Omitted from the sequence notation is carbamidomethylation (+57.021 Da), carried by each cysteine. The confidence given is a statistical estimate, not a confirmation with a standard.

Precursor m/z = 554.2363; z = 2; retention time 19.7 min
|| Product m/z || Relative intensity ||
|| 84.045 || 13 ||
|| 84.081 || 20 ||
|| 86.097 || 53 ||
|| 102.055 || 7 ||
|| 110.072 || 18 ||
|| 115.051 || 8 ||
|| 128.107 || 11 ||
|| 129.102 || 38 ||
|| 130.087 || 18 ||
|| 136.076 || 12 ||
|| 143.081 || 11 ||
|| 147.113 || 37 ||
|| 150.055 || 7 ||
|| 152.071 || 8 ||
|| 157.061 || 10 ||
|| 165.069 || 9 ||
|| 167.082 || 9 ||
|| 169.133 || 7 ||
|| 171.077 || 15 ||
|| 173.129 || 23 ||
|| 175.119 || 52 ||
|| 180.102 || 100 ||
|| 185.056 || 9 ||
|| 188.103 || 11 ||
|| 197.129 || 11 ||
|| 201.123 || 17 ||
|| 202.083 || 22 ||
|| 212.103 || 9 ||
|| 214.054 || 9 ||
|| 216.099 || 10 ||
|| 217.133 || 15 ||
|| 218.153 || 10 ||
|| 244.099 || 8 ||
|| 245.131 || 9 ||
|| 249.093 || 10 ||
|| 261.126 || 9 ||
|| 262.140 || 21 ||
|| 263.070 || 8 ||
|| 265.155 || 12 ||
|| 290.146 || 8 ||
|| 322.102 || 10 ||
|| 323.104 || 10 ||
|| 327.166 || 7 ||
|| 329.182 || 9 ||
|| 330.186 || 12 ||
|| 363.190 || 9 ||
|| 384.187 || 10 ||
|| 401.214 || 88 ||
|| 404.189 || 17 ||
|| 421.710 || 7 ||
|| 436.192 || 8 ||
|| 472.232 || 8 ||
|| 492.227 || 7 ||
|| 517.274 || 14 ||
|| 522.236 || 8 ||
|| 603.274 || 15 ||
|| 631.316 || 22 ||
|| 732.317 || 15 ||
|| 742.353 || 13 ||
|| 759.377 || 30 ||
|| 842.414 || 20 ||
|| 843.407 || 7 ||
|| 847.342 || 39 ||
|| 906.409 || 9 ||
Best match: LM(+15.99)DESDPER (prob. 99%)
Modifications: oxidation on M2
Precursor mass error: +2.7 ppm
Share of listed intensity explained: 29%
Backbone bonds with an ion: 5 of 8
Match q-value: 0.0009
Species: Caenorhabditis elegans
Order taken from the database: L1-M2, S5-D6, P7-E8
Peak annotations: imm E-H2O = 84.045 | imm L/I = 86.097 | imm E = 102.055 | y1+ = 175.119 | b2-CH4SO+ = 197.129 | b2+ = 261.126 | y3-NH3+ = 384.187 | y3+ = 401.214 | precursor-CH4SO++ = 522.236 | y5+ = 603.274 | y6+ = 732.317 | y7+ = 847.342

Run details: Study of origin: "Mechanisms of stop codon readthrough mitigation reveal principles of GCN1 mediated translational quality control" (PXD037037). Species listed for the study: Caenorhabditis elegans and Homo sapiens. Proteolytic enzyme: trypsin. Peptides were fragmented with HCD and the spectra were recorded on Q Exactive HF.